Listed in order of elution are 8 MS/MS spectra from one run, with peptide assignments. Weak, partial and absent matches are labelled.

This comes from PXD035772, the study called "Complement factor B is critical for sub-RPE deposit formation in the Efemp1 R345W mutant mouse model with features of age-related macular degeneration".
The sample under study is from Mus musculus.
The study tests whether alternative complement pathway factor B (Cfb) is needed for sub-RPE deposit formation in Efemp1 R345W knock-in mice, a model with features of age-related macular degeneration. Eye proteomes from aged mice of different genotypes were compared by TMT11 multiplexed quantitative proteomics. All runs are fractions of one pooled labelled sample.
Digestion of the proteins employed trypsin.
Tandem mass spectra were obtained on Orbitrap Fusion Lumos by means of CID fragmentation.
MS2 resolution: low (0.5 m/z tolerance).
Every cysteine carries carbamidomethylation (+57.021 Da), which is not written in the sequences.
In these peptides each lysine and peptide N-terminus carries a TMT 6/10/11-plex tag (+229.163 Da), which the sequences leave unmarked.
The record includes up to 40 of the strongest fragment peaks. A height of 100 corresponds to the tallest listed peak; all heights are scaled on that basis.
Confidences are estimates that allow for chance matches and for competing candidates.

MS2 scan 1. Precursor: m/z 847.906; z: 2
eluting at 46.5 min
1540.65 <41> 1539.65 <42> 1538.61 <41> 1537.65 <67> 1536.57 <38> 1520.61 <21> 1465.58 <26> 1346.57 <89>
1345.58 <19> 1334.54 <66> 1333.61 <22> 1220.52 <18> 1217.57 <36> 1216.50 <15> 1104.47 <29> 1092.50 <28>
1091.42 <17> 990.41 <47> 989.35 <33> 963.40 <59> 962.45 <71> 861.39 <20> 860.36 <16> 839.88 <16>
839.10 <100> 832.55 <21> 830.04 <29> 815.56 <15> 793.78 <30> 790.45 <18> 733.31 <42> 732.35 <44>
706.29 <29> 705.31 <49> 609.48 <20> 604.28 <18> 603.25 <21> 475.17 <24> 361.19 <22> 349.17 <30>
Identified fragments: y3 +SSR (349.17) | y6 +NLE (705.31) | y9 +GAE (962.45) | y10 +E (1091.42) | y11 +Q[Deamidated] (1220.52) | y12 +N (1334.54) | b1 +M (361.19) | b2 +N (475.17) | b3 +Q[Deamidated] (604.28) | b5 +EG (790.45) | b6 +A (861.39) | b7 +E (990.41) | b8 +N (1104.47) | b9 +L (1217.57) | b10 +E (1346.57) | b12 +SS (1520.61) | prec-H2O^2 (839.10) | y6 13C (706.29)
Interpretation: MNQ[Deamidated]EGAENLESSR (prob. 0.75) / MNQEGAENLESSR isolated at M+1 (prob. 0.10)
The extra dalton could be deamidation or an isotope peak.

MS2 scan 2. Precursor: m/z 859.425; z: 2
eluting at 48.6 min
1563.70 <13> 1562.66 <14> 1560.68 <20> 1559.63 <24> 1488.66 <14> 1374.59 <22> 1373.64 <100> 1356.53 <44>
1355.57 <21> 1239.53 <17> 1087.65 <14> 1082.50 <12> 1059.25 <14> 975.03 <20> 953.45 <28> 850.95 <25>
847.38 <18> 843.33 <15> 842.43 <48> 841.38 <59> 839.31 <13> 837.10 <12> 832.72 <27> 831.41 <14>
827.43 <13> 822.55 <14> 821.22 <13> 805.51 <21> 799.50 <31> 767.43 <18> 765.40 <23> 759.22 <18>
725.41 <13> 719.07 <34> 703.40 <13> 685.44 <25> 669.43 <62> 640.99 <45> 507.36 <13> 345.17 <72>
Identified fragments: y4 (767.43) | y6 +GE (953.45) | y7 +E (1082.50) | y9 +QY (1373.64) | b1 +N[Deamidated] (345.17) | b4 +QYE (765.40) | y9-H2O (1355.57) | y9 13C (1374.59)
Interpretation: N[Deamidated]QYEGENNYK (prob. 0.90) / NQ[Deamidated]YEGENNYK (prob. 0.05)
The doubt is over which residue is modified.

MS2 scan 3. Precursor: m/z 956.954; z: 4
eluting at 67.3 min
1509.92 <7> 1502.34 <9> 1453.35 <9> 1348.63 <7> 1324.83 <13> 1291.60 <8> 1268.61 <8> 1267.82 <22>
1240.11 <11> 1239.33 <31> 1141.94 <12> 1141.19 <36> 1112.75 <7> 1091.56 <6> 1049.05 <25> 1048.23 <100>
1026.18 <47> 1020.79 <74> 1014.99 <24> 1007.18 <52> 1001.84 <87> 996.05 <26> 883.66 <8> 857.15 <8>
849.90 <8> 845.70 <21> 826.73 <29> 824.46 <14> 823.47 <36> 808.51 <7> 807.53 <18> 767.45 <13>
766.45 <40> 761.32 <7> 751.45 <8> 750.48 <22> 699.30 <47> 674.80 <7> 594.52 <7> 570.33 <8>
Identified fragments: y12^2 (594.52) | y18^2 (849.90) | y22^2 (1048.23) | y22^3 (699.30) | y23^2 +E (1112.75) | y24^3 +G (761.32) | y26^2 +PV (1239.33) | y26^3 (826.73) | y27^2 +G (1267.82) | y27^3 (845.70) | y28^2 +N (1324.83) | y28^3 (883.66) | y31^2 +P[Oxidation]GS (1453.35) | y32^3 +P (1001.84) | y33^3 +G (1020.79) | b4 (570.33) | b6 +PV (766.45) | b7 +G (823.47) | b12 (1291.60) | b13 +G (1348.63) | b13^2 (674.80) | y24^2 or b23^2 (1141.19) | b6 13C (767.45) | b7 13C (824.46)
Interpretation: GP[Oxidation]P[Oxidation]GPVGPP[Oxidation]GSNGPVGEP[Oxidation]GPEGPAGNDGTP[Oxidation]GRDGAVGER (prob. 0.15) / GPP[Oxidation]GPVGP[Oxidation]P[Oxidation]GSNGPVGEP[Oxidation]GPEGPAGNDGTP[Oxidation]GRDGAVGER (prob. 0.10) / GPP[Oxidation]GP[Oxidation]VGPP[Oxidation]GSNGPVGEP[Oxidation]GPEGPAGNDGTP[Oxidation]GRDGAVGER (prob. 0.05)
The doubt is over which residue is modified.

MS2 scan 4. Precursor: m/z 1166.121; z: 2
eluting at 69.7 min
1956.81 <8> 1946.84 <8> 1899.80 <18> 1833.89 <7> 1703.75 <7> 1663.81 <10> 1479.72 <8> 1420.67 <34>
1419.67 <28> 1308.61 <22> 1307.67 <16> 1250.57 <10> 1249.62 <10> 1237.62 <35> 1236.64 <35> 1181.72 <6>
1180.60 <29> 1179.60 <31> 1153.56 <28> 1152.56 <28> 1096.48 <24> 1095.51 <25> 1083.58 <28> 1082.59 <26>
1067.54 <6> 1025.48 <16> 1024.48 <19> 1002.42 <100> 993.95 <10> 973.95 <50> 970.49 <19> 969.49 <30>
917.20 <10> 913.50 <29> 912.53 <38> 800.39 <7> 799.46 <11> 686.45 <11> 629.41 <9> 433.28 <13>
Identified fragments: y2 +GK (433.28) | y4 +PV (629.41) | y5 +G (686.45) | y6 +P[Oxidation] (799.46) | y7 +P[Oxidation] (912.53) | y8 +G (969.49) | y9 +P[Oxidation] (1082.59) | y10 +P (1179.60) | y11 +G (1236.64) | y12 +A (1307.67) | y18^2 (917.20) | y19^2 +P[Oxidation] (973.95) | y20^2 +G (1002.42) | b9 (1024.48) | b10 +A (1095.51) | b11 +G (1152.56) | b12 +P (1249.62) | b14 +P[Oxidation]G (1419.67) | a10 (1067.54) | y6 13C (800.39) | y8 13C (970.49) | y10 13C (1180.60)
Interpretation: VGP[Oxidation]P[Oxidation]GPSGNAGPP[Oxidation]GP[Oxidation]P[Oxidation]GPVGK (prob. 0.45) / VGPP[Oxidation]GP[Oxidation]SGNAGPP[Oxidation]GP[Oxidation]P[Oxidation]GPVGK (prob. 0.20)
The doubt is over which residue is modified.

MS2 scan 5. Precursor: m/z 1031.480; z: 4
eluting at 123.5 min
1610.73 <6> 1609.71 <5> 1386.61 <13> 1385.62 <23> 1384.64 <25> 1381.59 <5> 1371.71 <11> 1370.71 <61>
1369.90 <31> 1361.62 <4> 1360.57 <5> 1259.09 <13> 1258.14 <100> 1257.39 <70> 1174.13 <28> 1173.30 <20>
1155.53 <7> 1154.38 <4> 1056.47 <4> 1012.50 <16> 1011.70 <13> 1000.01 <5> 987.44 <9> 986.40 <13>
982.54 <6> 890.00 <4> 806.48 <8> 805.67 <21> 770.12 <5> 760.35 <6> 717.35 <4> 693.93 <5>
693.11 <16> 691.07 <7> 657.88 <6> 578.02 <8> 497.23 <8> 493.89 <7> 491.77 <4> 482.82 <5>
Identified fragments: y7 (760.35) | y9 +PE (986.40) | y9^2 (493.89) | y11 +PA (1154.38) | y11^2 (578.02) | y13^2 +PE (691.07) | y19^2 (1011.70) | y22^2 +PPE (1173.30) | y24^2 +PA (1257.39) | y27^2 +PGA (1369.90) | b3 +VPA (497.23) | b8 (982.54) | b8^2 (491.77) | b12 (1384.64) | b12^2 (693.11) | b15 +PGA (1609.71) | y27-H2O^2 (1360.57) | y9 13C (987.44) | b12 13C (1385.62) | b15 13C (1610.73)
Interpretation: VPAPESTASDEAPGAPAPPEPPESCAPEPAPEGPSQSER isolated at M+1 (prob. 0.40) / VPAPESTASDEAPGAPAPPEPPESCAPEPAPEGPSQ[Deamidated]SER (prob. 0.15)
The extra dalton could be deamidation or an isotope peak.

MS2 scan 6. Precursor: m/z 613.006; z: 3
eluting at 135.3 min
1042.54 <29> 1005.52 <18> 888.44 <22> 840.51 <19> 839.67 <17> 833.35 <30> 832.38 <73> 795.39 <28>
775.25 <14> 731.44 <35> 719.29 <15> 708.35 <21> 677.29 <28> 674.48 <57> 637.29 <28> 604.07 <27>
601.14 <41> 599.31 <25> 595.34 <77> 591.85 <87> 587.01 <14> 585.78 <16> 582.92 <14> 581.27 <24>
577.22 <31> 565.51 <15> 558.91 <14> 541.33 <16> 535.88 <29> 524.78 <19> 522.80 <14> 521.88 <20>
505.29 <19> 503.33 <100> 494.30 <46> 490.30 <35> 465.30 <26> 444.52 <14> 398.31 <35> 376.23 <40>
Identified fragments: y1 +K (376.23) | y2 +N (490.30) | y3 +M[Oxidation] (637.29) | y4 +A (708.35) | y5 +S (795.39) | y5^2 (398.31) | y7 +PI (1005.52) | y7^2 (503.33) | b4 (719.29) | b5 +L (832.38) | b6^2 +P (465.30) | b7 +I (1042.54) | b7^2 (521.88) | b8^2 +S (565.51) | b9^2 +A (601.14) | b10^2 +M[Oxidation] (674.48) | b11^2 +N (731.44) | b9-H2O^2 (591.85) | b5 13C (833.35)
Interpretation: QNGW[Trp->Kynurenin]LPISAM[Oxidation]NK (prob. 0.85)

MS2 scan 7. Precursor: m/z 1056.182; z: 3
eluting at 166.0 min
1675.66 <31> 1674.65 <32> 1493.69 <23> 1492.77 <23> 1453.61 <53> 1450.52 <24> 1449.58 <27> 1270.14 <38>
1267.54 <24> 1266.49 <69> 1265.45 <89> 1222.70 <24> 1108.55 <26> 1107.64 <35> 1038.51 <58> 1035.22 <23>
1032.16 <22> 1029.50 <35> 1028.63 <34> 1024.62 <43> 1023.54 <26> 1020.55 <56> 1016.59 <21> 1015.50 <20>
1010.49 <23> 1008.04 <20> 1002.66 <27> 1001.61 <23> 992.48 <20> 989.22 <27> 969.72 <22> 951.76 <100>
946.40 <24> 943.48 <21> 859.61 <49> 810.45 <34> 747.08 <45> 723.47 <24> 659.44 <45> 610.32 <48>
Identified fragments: no ion series assigned
Interpretation: unassigned

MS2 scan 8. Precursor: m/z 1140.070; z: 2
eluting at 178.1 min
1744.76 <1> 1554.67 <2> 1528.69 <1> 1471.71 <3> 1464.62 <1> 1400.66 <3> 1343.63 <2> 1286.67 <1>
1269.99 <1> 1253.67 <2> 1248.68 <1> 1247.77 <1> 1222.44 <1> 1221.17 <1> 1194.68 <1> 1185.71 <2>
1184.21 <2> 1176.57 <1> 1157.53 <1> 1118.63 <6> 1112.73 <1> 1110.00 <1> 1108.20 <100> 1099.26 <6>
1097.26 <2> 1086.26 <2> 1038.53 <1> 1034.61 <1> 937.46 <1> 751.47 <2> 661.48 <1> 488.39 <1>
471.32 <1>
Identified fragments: y6 (751.47) | y8 +GE (937.46) | y10 +FT (1185.71) | y13 +GGT (1400.66) | y14 +A (1471.71) | b2 +LQ (471.32) | b12 (1528.69)
Interpretation: LQW[Trp->Kynurenin]M[Oxidation]AGGTFTGEALQYTR (prob. 0.40)